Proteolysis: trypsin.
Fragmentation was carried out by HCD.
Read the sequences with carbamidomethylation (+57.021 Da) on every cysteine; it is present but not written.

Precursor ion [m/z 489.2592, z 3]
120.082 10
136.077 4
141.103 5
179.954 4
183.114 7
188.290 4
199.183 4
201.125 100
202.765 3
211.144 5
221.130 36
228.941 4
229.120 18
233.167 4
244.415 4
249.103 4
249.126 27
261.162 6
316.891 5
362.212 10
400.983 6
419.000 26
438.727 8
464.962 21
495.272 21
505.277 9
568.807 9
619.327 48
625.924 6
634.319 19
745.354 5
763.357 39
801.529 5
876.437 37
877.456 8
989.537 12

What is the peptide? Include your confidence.
  DLTFLLEESRDK 0.99

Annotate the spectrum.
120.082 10 immonium F
136.077 4 unknown
141.103 5 unknown
179.954 4 unknown
183.114 7 unknown
188.290 4 unknown
199.183 4 unknown
201.125 100 a2
202.765 3 unknown
211.144 5 unknown
221.130 36 int(TF-CO)
228.941 4 unknown
229.120 18 b2
233.167 4 int(FL-CO)
244.415 4 unknown
249.103 4 unknown
249.126 27 int(TF)
261.162 6 int(FL)
316.891 5 unknown
362.212 10 int(LTF)
400.983 6 unknown
419.000 26 unknown
438.727 8 y7^2+
464.962 21 unknown
495.272 21 y8^2+
505.277 9 y4
568.807 9 y9^2+
619.327 48 y10^2+
625.924 6 unknown
634.319 19 y5
745.354 5 y6-H2O
763.357 39 y6
801.529 5 unknown
876.437 37 y7
877.456 8 unknown
989.537 12 y8

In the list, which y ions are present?
y4, y5, y6, y7, y8, y9 and y10.

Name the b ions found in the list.
b2.